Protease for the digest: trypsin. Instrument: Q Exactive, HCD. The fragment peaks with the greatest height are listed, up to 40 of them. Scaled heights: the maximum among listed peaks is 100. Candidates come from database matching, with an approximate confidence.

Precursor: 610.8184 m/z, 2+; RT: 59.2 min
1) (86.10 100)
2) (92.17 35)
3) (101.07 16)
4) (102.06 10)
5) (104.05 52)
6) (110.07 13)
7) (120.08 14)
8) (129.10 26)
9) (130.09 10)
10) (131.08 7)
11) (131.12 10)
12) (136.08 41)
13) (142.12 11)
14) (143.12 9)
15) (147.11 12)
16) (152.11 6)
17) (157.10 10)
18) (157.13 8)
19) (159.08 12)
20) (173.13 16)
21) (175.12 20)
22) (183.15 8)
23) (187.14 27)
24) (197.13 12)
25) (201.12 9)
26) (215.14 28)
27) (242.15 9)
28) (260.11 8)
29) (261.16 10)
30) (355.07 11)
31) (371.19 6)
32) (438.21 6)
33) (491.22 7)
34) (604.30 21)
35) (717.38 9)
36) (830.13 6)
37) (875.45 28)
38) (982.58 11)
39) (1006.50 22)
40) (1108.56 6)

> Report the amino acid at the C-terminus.
Arginine, symbol R.

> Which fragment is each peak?
y1 +R at 175.12; y4 +NSD at 491.22; y5 +L at 604.30; y6 +L at 717.38; y8 +GT at 875.45; y9 +M at 1006.50; b2 +LT at 215.14; b2-H2O at 197.13; a2 at 187.14; internal GT-CO at 131.08; internal GT at 159.08; imm(L/I) at 86.10; imm(M) at 104.05

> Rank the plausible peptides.
LTMGTLLNSDR (99%)

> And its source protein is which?
Voltage-dependent calcium channel gamma-3 subunit (Cacng3, Q9JJV5), residues 274 to 284.

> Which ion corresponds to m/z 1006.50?
The annotation at m/z 1006.50 is y9, which stands for the last 9 residues (MGTLLNSDR), charge 1+.

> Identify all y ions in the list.
y1, y4, y5, y6, y8 and y9.